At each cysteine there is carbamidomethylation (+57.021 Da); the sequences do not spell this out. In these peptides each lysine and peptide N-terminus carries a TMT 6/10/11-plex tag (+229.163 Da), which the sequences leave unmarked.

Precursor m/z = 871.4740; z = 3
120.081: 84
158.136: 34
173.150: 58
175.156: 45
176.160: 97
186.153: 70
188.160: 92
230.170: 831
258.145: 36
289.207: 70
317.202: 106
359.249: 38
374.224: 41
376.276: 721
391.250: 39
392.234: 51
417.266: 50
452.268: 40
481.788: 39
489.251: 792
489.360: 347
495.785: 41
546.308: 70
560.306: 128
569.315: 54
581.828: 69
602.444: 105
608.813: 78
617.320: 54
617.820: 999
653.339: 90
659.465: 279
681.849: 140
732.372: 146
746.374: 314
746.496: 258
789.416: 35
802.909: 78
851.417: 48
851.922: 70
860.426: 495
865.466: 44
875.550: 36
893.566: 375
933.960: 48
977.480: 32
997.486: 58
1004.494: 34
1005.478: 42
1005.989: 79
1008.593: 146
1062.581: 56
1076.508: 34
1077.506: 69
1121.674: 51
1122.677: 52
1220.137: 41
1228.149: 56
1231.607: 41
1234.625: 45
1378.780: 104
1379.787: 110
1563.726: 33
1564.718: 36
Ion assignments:
120.081  Imm-F
230.170  cleaved tag
258.145  int(SGL)
289.207  a1
317.202  b1
359.249  y1-NH3
374.224  b2
376.276  y1
452.268  b5++
489.251  b3
489.360  y2
495.785  b6++
560.306  b7++
602.444  y3
608.813  b8-H2O++
617.820  b8++
653.339  b9++
659.465  y4
681.849  b10++
746.374  b11++
746.496  y5
802.909  b12++
851.417  b13-H2O++
851.922  b13-H2O++ iso1
860.426  b13++
865.466  prec-H2O+++
875.550  y6-H2O
893.566  y6
933.960  b14++
977.480  b15++
1005.989  b16++
1008.593  y7
1062.581  y16++
1121.674  y8
1122.677  y8 iso1
1234.625  b8
1378.780  y11
1379.787  y11 iso1
Sequence: SGDGKSEDAGELDFSGLLK, high
PTMs: only the fixed ones | Protein: Myosin-binding protein C, fast-type (Mybpc2, Q5XKE0) | Position in protein: 167-185 | Species: Mus musculus | Measured neutral mass: 2611.400 Da

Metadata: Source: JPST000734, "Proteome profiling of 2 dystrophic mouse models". The biological material was derived from Mus musculus. Experimental condition: strain: C57BL/6 background; material: tibialis anterior muscle; health: mixed: healthy and Duchenne muscular dystrophy models; time: 80 weeks of age; multiplexed genotypes: wild type, mdx, mdx52 (3 mice each); fraction: IEF fraction 08. Protease: trypsin. Acquisition details: instrument Q Exactive, fragmentation HCD.